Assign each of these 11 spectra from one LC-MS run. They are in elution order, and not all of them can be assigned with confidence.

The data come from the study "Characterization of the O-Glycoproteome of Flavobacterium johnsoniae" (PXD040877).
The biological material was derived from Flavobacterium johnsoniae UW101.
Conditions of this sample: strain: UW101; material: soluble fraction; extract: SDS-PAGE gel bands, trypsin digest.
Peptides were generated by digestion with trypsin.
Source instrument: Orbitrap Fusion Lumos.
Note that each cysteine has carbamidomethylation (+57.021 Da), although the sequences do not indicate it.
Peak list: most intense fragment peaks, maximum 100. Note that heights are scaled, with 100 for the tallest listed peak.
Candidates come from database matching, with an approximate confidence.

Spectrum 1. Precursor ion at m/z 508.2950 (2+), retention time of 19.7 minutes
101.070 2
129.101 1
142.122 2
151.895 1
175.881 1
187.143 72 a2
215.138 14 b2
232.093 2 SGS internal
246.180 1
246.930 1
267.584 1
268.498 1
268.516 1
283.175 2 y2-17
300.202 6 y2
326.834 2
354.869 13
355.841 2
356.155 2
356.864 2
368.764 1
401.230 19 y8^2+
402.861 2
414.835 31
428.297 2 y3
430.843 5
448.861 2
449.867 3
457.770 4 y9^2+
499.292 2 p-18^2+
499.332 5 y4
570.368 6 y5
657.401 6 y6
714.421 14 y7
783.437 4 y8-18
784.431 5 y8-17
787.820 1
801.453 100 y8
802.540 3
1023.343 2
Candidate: TISGSAAKPR(me2)
Confidence in the match: 0.85
Runners-up: none of these (prob. 0.15)
Modified residues: dimethylation on R10; Explained intensity: 76%

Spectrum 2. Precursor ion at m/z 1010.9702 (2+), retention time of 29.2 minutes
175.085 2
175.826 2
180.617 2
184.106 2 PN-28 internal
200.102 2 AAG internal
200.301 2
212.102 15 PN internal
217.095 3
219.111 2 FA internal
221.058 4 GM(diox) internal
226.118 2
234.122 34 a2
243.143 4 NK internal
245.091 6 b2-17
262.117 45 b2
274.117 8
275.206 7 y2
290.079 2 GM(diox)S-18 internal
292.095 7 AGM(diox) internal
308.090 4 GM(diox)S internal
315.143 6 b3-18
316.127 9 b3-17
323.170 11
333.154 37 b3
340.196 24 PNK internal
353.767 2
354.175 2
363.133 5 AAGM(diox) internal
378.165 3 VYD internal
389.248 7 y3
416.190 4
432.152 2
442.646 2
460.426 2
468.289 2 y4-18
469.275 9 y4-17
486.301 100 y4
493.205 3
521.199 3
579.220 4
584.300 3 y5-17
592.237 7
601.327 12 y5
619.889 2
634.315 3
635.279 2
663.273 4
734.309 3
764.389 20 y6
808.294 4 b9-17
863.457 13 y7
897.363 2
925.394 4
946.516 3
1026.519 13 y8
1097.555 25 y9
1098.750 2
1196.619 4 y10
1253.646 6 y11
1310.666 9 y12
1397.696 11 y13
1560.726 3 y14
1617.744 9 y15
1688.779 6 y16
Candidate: NFAAGM(diox)SGGVAYVYDPNKK
Confidence in the match: 0.90
Modified residues: dioxidation on M6; Explained intensity: 84%

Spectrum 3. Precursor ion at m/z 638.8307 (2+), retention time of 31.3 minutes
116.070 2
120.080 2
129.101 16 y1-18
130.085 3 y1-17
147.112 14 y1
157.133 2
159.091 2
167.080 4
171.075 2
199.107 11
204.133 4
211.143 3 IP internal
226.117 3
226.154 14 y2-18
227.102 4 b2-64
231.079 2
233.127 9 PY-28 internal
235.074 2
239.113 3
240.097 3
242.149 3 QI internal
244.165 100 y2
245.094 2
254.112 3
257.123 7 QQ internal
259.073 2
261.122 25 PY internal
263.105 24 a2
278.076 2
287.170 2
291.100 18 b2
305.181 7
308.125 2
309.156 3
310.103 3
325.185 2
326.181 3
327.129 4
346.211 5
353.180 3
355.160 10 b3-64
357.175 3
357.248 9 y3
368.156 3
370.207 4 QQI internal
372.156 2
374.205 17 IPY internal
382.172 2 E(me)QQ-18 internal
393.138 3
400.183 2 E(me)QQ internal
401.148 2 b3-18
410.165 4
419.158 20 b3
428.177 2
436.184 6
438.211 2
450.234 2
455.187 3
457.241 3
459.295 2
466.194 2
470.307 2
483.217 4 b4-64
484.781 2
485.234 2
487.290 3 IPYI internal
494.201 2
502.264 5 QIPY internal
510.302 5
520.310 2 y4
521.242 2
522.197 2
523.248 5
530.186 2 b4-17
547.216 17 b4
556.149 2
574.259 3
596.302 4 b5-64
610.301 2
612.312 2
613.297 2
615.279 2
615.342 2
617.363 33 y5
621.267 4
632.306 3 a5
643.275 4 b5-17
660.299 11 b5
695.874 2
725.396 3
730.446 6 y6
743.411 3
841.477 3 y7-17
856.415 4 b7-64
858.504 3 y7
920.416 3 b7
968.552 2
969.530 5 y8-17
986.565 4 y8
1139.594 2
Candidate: M(ox)E(me)QQIPYIPK
Confidence in the match: 0.90
Modified residues: oxidation on M1 and methylation on E2; Explained intensity: 71%

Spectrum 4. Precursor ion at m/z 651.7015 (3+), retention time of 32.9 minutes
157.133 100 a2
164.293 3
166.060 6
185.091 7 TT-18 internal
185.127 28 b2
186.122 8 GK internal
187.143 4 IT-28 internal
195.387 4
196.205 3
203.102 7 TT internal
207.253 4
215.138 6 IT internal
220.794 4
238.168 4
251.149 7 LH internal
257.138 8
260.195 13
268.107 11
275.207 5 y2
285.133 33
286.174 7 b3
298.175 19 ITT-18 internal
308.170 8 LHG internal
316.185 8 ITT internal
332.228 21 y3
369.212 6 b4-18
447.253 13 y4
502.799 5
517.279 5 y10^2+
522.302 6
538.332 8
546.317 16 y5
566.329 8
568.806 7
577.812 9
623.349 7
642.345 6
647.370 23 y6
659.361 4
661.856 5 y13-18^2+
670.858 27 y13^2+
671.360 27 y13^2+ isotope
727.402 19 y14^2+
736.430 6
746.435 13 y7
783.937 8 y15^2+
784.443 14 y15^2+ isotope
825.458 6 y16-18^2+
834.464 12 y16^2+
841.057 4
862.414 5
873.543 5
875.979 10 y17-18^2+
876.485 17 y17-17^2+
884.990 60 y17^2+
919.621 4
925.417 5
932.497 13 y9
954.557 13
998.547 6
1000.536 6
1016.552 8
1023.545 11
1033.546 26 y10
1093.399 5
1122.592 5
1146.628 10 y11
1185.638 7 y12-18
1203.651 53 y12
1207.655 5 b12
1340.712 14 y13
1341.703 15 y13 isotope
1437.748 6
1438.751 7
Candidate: AITTILHGLTGEVTVN(deam)GKK
Confidence in the match: 0.99
Modified residues: deamidation on N16; Explained intensity: 73%

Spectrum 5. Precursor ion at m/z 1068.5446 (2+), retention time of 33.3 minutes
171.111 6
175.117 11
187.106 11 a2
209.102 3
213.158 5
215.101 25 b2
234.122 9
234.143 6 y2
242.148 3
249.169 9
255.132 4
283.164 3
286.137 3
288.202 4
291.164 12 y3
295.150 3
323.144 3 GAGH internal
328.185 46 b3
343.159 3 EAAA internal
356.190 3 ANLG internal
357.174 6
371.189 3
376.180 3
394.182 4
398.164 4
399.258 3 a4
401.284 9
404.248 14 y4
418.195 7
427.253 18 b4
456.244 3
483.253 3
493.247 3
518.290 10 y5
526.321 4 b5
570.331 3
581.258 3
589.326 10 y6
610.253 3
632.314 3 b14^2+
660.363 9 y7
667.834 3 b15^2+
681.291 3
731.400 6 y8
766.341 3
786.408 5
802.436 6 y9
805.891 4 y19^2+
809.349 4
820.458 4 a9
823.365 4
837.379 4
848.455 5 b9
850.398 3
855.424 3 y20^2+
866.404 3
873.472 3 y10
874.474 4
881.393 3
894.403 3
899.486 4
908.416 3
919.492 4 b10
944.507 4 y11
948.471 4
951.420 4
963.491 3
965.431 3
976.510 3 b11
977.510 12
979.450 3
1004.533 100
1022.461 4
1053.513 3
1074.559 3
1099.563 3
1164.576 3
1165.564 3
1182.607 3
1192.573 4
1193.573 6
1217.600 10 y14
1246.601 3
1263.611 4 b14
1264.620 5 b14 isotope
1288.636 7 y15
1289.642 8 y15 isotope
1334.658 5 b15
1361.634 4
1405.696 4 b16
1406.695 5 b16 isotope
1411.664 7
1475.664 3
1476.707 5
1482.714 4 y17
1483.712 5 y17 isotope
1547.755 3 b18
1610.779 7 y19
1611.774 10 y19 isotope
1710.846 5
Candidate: DVIVVGAGHAGSEAAAAAANLGSK
Confidence in the match: 0.99
Modified residues: none; Explained intensity: 46%; Specificity: one end was not made by the enzyme

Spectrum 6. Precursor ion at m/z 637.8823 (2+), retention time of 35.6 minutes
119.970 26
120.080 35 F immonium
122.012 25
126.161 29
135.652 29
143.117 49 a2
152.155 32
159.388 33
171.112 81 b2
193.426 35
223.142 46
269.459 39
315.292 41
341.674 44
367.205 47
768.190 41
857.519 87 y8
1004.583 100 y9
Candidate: GLVFGVLDVAKR selected as M+1
Confidence in the match: 0.60
Runners-up: none of these (prob. 0.40)

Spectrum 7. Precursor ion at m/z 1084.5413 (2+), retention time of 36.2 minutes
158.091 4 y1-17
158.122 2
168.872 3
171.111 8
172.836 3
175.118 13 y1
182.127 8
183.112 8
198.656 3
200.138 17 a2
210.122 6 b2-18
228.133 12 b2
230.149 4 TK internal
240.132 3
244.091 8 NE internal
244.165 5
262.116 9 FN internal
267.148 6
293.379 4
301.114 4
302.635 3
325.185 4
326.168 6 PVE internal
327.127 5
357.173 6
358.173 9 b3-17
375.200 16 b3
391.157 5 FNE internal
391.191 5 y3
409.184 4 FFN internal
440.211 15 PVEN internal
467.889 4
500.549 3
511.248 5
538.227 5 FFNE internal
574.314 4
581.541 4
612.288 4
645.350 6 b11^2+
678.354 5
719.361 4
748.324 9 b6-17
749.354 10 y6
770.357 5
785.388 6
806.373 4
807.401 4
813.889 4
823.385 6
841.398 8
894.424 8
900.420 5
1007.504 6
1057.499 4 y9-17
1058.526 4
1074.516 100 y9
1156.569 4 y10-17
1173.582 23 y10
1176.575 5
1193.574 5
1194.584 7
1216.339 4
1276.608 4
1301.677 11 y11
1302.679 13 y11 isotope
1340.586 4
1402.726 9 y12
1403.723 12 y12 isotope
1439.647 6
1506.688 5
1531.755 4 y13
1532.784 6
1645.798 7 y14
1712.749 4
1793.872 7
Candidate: QVFFNETKVPVENMLSER selected as M+1
Confidence in the match: 0.99
Modified residues: none; Explained intensity: 61%

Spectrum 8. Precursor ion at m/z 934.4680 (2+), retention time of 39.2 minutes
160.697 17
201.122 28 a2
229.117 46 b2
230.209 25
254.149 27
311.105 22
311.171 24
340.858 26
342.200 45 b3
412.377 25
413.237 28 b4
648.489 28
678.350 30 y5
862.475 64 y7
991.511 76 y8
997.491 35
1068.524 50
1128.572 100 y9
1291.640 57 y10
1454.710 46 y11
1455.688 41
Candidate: LDLAYYHELALNEFR selected as M+1
Confidence in the match: 0.99
Modified residues: none; Explained intensity: 62%

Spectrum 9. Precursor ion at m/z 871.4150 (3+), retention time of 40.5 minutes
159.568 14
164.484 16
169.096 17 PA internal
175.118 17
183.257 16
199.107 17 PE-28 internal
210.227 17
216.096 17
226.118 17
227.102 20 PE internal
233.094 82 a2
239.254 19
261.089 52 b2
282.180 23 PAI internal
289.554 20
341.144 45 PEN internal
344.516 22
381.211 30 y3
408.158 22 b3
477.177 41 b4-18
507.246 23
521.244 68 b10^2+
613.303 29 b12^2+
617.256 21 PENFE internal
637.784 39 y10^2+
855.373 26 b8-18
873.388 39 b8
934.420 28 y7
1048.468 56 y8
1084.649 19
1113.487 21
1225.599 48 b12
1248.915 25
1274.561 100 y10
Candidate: M(diox)PFSIGAHPAIALPENFENYSFK
Confidence in the match: 0.40
Runners-up: none of these (prob. 0.60)

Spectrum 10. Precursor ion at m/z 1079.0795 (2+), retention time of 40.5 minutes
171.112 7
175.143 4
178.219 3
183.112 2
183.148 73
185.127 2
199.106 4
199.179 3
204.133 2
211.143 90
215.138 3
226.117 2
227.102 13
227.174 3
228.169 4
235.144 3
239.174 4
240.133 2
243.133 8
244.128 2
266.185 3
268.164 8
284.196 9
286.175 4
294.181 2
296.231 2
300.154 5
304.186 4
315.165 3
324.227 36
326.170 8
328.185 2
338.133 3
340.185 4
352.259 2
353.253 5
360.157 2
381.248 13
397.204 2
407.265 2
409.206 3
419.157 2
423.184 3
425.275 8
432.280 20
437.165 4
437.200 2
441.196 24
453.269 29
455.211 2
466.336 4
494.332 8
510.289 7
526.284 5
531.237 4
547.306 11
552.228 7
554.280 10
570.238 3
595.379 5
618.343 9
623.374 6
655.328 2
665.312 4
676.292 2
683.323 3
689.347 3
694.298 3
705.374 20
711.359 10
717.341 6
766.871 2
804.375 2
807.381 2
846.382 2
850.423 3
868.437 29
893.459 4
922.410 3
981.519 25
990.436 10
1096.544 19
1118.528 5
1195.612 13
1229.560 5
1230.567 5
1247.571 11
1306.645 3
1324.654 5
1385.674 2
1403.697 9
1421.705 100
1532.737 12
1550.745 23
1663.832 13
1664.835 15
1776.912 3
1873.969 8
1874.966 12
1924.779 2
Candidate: none found

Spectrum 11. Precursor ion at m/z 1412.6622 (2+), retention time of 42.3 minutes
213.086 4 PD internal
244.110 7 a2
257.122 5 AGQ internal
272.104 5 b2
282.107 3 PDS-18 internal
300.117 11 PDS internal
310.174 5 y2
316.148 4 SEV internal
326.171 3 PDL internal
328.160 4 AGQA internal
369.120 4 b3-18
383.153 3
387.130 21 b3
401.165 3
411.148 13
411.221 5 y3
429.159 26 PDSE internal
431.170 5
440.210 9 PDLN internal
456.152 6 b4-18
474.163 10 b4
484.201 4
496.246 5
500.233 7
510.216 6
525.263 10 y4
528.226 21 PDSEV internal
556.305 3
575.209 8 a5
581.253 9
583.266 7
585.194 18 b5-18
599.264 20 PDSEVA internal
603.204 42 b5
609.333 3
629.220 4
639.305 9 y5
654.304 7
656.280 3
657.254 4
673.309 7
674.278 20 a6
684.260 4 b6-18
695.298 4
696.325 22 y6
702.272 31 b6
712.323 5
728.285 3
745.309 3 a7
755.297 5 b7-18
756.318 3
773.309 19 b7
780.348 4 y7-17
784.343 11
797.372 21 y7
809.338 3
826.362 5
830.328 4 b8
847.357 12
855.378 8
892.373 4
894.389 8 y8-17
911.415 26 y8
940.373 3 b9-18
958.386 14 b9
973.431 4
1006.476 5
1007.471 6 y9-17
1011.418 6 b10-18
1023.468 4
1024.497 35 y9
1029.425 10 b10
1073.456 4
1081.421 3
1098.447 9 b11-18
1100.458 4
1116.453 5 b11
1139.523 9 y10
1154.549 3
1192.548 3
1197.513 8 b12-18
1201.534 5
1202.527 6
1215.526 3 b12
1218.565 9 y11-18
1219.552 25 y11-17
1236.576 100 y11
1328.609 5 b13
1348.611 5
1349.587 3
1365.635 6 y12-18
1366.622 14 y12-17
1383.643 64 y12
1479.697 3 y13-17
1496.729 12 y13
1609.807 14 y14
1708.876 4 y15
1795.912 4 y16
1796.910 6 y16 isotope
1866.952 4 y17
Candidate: (carb)-MPDSEVAGQASVLIFPDLNTGNNTYK
Confidence in the match: 0.90
Modified residues: carbamylation on the N-terminus; Explained intensity: 80%